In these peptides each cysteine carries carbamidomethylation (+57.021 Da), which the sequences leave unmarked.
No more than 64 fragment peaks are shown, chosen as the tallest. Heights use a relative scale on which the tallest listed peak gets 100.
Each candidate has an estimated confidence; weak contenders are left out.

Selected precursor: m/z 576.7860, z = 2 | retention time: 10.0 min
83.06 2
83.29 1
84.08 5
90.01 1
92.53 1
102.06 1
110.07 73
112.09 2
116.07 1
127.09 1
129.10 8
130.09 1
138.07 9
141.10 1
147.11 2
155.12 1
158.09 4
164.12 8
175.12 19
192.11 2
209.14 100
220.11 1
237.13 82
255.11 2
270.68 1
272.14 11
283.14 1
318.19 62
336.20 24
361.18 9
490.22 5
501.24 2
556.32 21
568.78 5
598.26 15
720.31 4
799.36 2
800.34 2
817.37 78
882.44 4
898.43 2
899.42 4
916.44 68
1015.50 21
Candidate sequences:
1. HVVPTEEGER [near certain]
Chemical formula: C48H77N15O18 | Calculated mass: 1151.5571 Da | Precursor mass error: +0.3 ppm | Protein match: Transcriptional regulator, LysR family (MXAN_1726, Q1DBJ6) | Protein positions: 55-64 | Observed mass: 1151.557 Da
Fragment matches:
83.06 2 ?
83.29 1 ?
84.08 5 ?
90.01 1 ?
92.53 1 ?
102.06 1 imm(E)
110.07 73 imm(H)
112.09 2 imm(R-NH3)
116.07 1 ?
127.09 1 ?
129.10 8 ?
130.09 1 ?
138.07 9 ?
141.10 1 ?
147.11 2 ?
155.12 1 ?
158.09 4 y1-NH3
164.12 8 ?
175.12 19 y1
192.11 2 ?
209.14 100 a2
220.11 1 ?
237.13 82 b2
255.11 2 ?
270.68 1 ?
272.14 11 ?
283.14 1 ?
318.19 62 b3-H2O
336.20 24 b3
361.18 9 y3
490.22 5 y4
501.24 2 ?
556.32 21 ?
568.78 5 ?
598.26 15 ?
720.31 4 y6
799.36 2 y7-H2O
800.34 2 y7-NH3
817.37 78 y7
882.44 4 ?
898.43 2 y8-H2O
899.42 4 y8-NH3
916.44 68 y8
1015.50 21 y9

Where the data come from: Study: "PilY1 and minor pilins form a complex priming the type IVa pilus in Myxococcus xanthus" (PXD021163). In terms of species, the sample is from Myxococcus xanthus DK 1622. Conditions of this sample: strain: DK1622 derivative. enzyme=trypsin. Instrument used: Q Exactive.